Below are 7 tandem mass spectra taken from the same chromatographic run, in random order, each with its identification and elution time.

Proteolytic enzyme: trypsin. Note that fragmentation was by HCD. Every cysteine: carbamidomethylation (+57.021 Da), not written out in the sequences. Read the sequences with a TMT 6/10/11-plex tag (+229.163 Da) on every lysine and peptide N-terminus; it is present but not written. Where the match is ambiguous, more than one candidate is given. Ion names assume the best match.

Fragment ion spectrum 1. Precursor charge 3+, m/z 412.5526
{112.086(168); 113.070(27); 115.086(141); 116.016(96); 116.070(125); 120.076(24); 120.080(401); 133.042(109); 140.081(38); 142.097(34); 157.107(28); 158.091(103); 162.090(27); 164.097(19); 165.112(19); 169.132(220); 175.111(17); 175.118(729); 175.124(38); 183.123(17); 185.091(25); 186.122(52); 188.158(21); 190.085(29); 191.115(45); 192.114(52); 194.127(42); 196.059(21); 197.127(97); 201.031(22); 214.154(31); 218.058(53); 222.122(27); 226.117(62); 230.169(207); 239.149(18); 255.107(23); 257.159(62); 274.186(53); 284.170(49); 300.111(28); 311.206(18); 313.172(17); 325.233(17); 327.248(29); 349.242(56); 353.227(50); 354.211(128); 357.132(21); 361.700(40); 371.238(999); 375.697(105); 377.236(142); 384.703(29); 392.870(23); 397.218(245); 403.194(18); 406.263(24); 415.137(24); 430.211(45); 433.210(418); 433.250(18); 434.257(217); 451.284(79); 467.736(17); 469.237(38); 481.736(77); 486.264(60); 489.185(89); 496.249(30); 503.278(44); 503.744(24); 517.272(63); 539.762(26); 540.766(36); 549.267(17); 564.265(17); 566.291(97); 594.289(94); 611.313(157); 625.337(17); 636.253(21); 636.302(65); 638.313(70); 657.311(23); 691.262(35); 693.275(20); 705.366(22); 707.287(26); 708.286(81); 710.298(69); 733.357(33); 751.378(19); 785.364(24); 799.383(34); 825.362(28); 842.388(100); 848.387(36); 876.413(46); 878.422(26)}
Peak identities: y1 175.118; y2 274.186; y3 371.238; y3^2 186.122; y4 486.264; y7^2 430.211; b1 377.236; b2 434.257; b3 594.289; b4^2 375.697; b5^2 433.210; b6^2 481.736; y1-H2O 157.107; y1-NH3 158.091; y2-NH3 257.159; y3-H2O 353.227; y3-NH3 354.211; y4-NH3 469.237; y5-NH3 625.337; y5-NH3^2 313.172; y6-NH3 785.364; y7-NH3 842.388; b4-NH3 733.357; b5-NH3 848.387; a1 349.242; a2 406.263; a3 566.291; internal PV-CO 169.132; internal PV 197.127; internal GC 218.058; internal GCRD 489.185; R-NH3 immonium 112.086; F immonium 120.080; C(cam) immonium 133.042; whole tag 230.169
Candidate sequences:
  FGCRDPVR, 0.99
Eluted at 10.2 min

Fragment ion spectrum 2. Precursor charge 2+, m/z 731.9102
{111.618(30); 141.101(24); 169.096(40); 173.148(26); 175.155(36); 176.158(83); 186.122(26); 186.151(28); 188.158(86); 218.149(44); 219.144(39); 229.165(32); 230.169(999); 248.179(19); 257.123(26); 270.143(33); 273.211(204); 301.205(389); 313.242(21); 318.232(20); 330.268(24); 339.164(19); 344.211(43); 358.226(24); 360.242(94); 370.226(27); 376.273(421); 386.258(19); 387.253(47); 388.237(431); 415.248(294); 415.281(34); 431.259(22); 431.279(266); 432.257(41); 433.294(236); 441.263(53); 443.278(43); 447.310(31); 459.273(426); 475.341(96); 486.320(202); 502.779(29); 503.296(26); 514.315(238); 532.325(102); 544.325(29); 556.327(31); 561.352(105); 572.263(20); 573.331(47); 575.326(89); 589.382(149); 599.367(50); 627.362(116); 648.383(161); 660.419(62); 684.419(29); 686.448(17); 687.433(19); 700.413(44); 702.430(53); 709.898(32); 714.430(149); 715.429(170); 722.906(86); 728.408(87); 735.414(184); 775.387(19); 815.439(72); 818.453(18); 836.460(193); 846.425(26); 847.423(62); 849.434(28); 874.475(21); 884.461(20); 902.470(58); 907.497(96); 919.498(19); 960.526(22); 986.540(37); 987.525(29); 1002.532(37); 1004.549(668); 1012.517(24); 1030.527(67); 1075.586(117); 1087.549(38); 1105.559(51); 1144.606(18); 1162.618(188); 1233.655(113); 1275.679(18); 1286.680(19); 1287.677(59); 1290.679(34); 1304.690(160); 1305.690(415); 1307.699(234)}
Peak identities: y1 376.273; y2 433.294; y3 561.352; y4 648.383; y5 735.414; y6 836.460; y7 907.497; y8 1004.549; y8^2 502.779; y9 1075.586; y10 1162.618; b1 301.205; b2 388.237; b3 459.273; b4 556.327; b5 627.362; b6 728.408; b7 815.439; b8 902.470; b9 1030.527; b10 1087.549; y2-H2O 415.281; y3-NH3 544.325; y6-H2O 818.453; y8-H2O 986.540; y8-NH3 987.525; y10-H2O 1144.606; b2-H2O 370.226; b3-H2O 441.263; b8-H2O 884.461; b9-H2O 1012.517; a1 273.211; a2 360.242; a3 431.279; a5 599.367; a6 700.413; a8 874.475; a9 1002.532; prec-H2O^2 722.906; internal AP-CO 141.101; internal AP 169.096; internal PAT 270.143; internal PATSSQ 572.263; whole tag 230.169
Candidate sequences:
  ASAPATSSQGK, 0.99
Eluted at 8.7 min

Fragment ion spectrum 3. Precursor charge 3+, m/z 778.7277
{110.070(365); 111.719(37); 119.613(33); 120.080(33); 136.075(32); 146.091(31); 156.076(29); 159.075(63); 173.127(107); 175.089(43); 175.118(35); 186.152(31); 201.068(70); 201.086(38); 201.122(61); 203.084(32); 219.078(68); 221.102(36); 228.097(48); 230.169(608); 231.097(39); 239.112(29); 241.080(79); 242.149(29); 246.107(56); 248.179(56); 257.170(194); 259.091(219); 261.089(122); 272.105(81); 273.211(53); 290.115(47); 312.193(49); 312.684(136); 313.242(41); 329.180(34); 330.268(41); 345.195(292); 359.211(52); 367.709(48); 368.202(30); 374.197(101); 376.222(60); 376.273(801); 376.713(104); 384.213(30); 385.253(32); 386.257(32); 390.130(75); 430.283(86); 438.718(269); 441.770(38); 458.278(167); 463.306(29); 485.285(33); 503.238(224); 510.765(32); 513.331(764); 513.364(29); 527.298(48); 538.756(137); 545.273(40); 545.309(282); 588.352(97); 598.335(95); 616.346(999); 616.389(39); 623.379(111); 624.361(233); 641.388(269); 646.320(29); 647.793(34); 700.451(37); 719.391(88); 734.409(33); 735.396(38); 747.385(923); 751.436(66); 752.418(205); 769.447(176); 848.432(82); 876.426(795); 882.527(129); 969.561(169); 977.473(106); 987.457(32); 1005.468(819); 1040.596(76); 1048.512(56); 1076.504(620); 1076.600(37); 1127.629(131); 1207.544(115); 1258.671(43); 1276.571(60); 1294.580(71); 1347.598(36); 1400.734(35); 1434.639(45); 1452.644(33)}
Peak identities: y1 376.273; y2 513.331; y2^2 257.170; y3 641.388; y4 769.447; y5 882.527; y5^2 441.770; y6 969.561; y6^2 485.285; y7 1040.596; y8 1127.629; y9 1258.671; b1 345.195; b2 458.278; b3 545.309; b4 616.346; b5 747.385; b6 876.426; b7 1005.468; b8 1076.504; b9 1207.544; b10 1294.580; b12 1452.644; y3-H2O 623.379; y3-NH3 624.361; y3-NH3^2 312.684; y4-H2O 751.436; y4-NH3 752.418; y4-NH3^2 376.713; b3-H2O 527.298; b4-H2O 598.335; b7-H2O 987.457; b10-H2O 1276.571; b11-H2O 1347.598; b12-H2O 1434.639; a2 430.283; a4 588.352; a5 719.391; a6 848.432; a7 977.473; a8 1048.512; internal SA 159.075; internal IS-CO 173.127; internal AM-CO 175.089; internal MS-H2O 201.068; internal EA 201.086; internal IS 201.122; internal AM 203.084; internal MS 219.078; internal SAS-H2O 228.097; internal EE-CO 231.097; internal EE-H2O 241.080; internal LQ 242.149; internal SAS 246.107; internal EE 259.091; internal ME 261.089; internal SAM-H2O 272.105; internal SAM 290.115; internal SLQ 329.180; internal MEE 390.130; H immonium 110.070; whole tag 230.169
Candidate sequences:
  DISAMEEAMSASLQQHK, 0.99
Eluted at 23.0 min

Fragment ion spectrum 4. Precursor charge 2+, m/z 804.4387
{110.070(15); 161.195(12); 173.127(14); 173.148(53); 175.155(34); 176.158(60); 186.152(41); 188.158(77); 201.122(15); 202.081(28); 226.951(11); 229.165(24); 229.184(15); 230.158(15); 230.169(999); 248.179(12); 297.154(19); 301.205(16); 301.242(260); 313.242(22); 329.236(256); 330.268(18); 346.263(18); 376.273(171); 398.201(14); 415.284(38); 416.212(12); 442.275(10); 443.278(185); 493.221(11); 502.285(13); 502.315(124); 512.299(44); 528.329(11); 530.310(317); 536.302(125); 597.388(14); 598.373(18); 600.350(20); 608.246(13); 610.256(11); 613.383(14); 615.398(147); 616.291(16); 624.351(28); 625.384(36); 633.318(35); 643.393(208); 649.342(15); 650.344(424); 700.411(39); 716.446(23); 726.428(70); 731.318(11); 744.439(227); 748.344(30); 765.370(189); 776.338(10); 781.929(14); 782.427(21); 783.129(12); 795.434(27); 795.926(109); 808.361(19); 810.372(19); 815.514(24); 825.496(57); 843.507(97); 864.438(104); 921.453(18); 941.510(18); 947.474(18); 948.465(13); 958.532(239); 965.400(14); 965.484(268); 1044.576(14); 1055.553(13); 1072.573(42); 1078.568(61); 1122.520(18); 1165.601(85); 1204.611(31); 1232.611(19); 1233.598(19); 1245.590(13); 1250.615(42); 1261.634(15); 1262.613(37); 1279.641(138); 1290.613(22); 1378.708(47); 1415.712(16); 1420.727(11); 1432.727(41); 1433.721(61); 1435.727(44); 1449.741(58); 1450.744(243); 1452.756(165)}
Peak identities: y1 376.273; y2 536.302; y3 650.344; y4 765.370; y5 864.438; y6 965.484; y7 1078.568; y8 1165.601; y9 1279.641; b1 329.236; b2 443.278; b3 530.310; b4 643.393; b5 744.439; b6 843.507; b7 958.532; b8 1072.573; b9 1232.611; y3-NH3 633.318; y4-NH3 748.344; y6-H2O 947.474; y6-NH3 948.465; y9-H2O 1261.634; y9-NH3 1262.613; b3-H2O 512.299; b4-H2O 625.384; b5-H2O 726.428; b6-H2O 825.496; b7-NH3 941.510; b8-NH3 1055.553; a1 301.242; a2 415.284; a3 502.315; a4 615.398; a5 716.446; a6 815.514; a8 1044.576; a9 1204.611; prec-H2O^2 795.434; prec-NH3^2 795.926; internal SI-CO 173.127; internal SI 201.122; internal NS 202.081; internal NSIT 416.212; whole tag 230.169
Candidate sequences:
  VNSITVDNCK, 0.99
Eluted at 14.6 min

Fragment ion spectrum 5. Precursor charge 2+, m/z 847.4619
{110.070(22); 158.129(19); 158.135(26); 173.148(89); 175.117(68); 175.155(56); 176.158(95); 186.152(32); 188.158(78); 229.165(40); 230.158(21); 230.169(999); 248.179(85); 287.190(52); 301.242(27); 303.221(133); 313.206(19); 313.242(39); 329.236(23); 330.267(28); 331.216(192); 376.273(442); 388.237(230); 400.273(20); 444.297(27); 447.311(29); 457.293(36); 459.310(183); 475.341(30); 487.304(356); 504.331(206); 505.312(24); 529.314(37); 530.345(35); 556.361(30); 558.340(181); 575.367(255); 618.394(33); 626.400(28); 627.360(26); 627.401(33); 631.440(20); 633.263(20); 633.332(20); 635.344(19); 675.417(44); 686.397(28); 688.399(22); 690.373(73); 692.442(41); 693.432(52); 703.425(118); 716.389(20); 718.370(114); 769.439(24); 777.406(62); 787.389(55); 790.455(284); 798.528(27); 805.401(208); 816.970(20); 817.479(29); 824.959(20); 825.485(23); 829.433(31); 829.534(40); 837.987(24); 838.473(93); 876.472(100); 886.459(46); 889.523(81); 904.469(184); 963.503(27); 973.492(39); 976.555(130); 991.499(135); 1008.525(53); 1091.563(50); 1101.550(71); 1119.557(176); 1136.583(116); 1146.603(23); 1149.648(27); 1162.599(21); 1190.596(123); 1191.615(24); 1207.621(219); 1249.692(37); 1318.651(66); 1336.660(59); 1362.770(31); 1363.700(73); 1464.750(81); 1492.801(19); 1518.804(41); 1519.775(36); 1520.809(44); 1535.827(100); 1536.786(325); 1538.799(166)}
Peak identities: y1 376.273; y2 504.331; y3 575.367; y4 703.425; y5 790.455; y6 889.523; y7 976.555; y8 1136.583; y9 1207.621; y11 1363.700; b1 331.216; b2 388.237; b3 487.304; b4 558.340; b5 718.370; b6 805.401; b7 904.469; b8 991.499; b9 1119.557; b10 1190.596; b11 1318.651; y4-NH3 686.397; b6-H2O 787.389; b7-H2O 886.459; b8-H2O 973.492; b9-H2O 1101.550; a1 303.221; a3 459.310; a4 530.345; a5 690.373; a6 777.406; a7 876.472; a8 963.503; a9 1091.563; a10 1162.599; whole tag 230.169
Candidate sequences:
  TGVACSVSQAQK, 0.99
Eluted at 12.0 min

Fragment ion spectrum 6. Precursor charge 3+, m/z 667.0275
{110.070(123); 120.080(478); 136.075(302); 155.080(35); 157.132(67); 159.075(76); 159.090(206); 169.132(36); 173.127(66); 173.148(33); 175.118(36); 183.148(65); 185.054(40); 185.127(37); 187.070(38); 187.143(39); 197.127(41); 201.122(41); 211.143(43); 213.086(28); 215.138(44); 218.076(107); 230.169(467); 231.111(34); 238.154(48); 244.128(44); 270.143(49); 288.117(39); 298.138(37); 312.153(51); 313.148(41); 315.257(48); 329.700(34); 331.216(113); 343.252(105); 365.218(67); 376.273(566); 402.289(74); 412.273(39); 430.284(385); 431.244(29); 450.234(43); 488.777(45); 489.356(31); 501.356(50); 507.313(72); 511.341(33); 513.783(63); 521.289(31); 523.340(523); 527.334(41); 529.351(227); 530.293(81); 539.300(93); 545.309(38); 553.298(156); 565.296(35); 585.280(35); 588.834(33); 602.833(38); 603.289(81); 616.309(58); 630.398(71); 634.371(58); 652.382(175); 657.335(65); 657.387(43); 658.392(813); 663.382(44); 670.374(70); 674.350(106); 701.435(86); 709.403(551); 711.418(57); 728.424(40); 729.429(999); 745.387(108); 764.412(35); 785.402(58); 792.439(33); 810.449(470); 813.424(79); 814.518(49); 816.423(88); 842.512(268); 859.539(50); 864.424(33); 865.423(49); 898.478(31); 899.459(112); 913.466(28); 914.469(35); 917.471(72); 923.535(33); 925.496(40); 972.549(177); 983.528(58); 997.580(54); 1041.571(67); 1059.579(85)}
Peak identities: y1 376.273; y2 507.313; y3 670.374; y4 785.402; y5 898.478; b1 331.216; b2 430.284; b3 545.309; b4 674.350; b5 745.387; b6 816.423; b7 917.471; b2-H2O 412.273; b7-H2O 899.459; a2 402.289; internal AAT 244.128; Y immonium 136.075; whole tag 230.169
Candidate sequences:
  TVDEAATLALDYMK, 0.99
Eluted at 26.7 min

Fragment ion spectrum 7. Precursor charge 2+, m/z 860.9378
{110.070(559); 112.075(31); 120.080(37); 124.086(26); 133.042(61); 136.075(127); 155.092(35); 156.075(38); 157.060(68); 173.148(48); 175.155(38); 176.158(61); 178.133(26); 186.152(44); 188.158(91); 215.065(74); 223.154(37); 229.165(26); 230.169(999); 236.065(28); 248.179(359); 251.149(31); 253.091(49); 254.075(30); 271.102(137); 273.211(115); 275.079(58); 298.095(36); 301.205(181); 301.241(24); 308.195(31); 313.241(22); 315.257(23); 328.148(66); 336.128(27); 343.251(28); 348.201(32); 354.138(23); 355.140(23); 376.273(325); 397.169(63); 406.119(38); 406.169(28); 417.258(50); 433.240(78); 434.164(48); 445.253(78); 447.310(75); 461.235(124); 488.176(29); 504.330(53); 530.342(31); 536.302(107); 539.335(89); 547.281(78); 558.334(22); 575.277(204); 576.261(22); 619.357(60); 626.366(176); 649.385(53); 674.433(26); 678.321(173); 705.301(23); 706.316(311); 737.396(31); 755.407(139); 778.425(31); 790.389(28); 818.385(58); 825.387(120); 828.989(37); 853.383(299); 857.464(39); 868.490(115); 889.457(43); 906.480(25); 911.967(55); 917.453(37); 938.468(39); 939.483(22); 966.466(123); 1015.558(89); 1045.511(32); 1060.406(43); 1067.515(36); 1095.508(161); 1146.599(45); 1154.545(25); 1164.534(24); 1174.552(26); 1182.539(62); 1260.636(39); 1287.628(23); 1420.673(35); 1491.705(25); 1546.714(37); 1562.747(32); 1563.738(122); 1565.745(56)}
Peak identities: y1 376.273; y2 539.335; y3 626.366; y4 755.407; y5 868.490; y6 1015.558; y7 1146.599; y8 1260.636; y9 1420.673; b1 301.205; b2 461.235; b3 575.277; b4 706.316; b5 853.383; b6 966.466; b7 1095.508; b8 1182.539; y4-H2O 737.396; b8-H2O 1164.534; a1 273.211; a2 433.240; a3 547.281; a4 678.321; a5 825.387; a6 938.468; a7 1067.515; a8 1154.545; internal CNM 406.119; F immonium 120.080; C(cam) immonium 133.042; Y immonium 136.075; whole tag 230.169
Candidate sequences:
  ACNMFLESYK, 0.99
Eluted at 19.7 min